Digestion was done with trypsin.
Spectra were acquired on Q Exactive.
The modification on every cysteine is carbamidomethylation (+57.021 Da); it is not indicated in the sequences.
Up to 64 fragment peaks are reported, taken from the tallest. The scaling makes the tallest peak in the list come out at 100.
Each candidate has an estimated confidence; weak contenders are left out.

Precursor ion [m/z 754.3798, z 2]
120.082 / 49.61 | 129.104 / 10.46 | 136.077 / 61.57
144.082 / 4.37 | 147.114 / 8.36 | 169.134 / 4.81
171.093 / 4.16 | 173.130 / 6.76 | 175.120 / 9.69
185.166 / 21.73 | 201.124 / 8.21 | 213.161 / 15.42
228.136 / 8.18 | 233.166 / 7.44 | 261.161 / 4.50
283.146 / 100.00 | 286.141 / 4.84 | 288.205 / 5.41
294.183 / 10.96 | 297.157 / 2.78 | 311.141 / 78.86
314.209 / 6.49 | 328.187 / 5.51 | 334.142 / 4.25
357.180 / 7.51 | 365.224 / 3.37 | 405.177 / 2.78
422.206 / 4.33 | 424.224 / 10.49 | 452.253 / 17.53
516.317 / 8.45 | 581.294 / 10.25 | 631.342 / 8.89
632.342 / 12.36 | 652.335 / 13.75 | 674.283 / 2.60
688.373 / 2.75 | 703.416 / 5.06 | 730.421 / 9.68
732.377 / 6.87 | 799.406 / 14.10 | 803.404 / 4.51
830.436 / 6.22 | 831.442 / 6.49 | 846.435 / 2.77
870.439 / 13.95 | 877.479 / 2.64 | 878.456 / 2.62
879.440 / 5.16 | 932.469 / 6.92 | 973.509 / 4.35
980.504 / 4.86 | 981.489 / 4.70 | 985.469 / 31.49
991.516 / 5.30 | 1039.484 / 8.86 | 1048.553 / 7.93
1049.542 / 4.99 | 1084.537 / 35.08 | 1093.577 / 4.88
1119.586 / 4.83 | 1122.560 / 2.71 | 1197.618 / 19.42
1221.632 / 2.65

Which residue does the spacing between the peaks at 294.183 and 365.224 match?
For a gap of 71.041, the match is alanine (A), with residue mass 71.037.

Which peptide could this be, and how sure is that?
#1 YFIVDAFAESAFK	high, 99%

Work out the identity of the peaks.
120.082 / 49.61 Imm-F | 129.104 / 10.46 y(1)-H2O | 136.077 / 61.57 Imm-Y
144.082 / 4.37 n/a | 147.114 / 8.36 y(1) | 169.134 / 4.81 n/a
171.093 / 4.16 n/a | 173.130 / 6.76 n/a | 175.120 / 9.69 n/a
185.166 / 21.73 internal-IV-CO | 201.124 / 8.21 n/a | 213.161 / 15.42 internal-IV
228.136 / 8.18 n/a | 233.166 / 7.44 internal-FI-CO | 261.161 / 4.50 internal-FI
283.146 / 100.00 a(2) | 286.141 / 4.84 internal-VDA | 288.205 / 5.41 n/a
294.183 / 10.96 y(2) | 297.157 / 2.78 n/a | 311.141 / 78.86 b(2)
314.209 / 6.49 n/a | 328.187 / 5.51 internal-IVD | 334.142 / 4.25 internal-DAF
357.180 / 7.51 n/a | 365.224 / 3.37 y(3) | 405.177 / 2.78 internal-DAFA
422.206 / 4.33 n/a | 424.224 / 10.49 b(3) | 452.253 / 17.53 y(4)
516.317 / 8.45 n/a | 581.294 / 10.25 y(5) | 631.342 / 8.89 n/a
632.342 / 12.36 n/a | 652.335 / 13.75 y(6) | 674.283 / 2.60 n/a
688.373 / 2.75 n/a | 703.416 / 5.06 n/a | 730.421 / 9.68 n/a
732.377 / 6.87 n/a | 799.406 / 14.10 y(7) | 803.404 / 4.51 n/a
830.436 / 6.22 n/a | 831.442 / 6.49 n/a | 846.435 / 2.77 n/a
870.439 / 13.95 y(8) | 877.479 / 2.64 n/a | 878.456 / 2.62 n/a
879.440 / 5.16 n/a | 932.469 / 6.92 n/a | 973.509 / 4.35 n/a
980.504 / 4.86 n/a | 981.489 / 4.70 n/a | 985.469 / 31.49 y(9)
991.516 / 5.30 n/a | 1039.484 / 8.86 n/a | 1048.553 / 7.93 n/a
1049.542 / 4.99 n/a | 1084.537 / 35.08 y(10) | 1093.577 / 4.88 n/a
1119.586 / 4.83 n/a | 1122.560 / 2.71 n/a | 1197.618 / 19.42 y(11)
1221.632 / 2.65 n/a